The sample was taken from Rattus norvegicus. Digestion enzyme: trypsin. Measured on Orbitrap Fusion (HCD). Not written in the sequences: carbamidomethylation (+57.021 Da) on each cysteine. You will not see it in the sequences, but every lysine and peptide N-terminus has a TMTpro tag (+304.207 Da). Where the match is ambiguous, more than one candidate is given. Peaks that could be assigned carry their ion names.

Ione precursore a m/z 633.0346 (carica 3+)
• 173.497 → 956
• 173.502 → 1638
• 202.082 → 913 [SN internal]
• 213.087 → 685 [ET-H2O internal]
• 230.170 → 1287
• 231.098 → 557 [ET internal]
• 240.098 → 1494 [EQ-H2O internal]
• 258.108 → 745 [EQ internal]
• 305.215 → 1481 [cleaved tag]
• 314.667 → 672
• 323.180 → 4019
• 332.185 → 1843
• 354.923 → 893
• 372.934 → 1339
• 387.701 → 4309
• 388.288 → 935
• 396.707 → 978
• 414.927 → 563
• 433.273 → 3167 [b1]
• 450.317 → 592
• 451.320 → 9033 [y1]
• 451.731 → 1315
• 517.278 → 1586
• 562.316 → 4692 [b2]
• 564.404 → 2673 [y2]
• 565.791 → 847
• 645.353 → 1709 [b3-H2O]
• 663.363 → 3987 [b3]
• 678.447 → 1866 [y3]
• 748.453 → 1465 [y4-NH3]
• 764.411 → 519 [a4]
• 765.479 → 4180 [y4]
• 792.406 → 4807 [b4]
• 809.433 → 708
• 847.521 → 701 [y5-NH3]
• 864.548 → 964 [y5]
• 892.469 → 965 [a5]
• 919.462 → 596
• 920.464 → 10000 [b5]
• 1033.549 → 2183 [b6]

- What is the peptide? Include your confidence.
  QETEQLVSNLK (confidence 99%)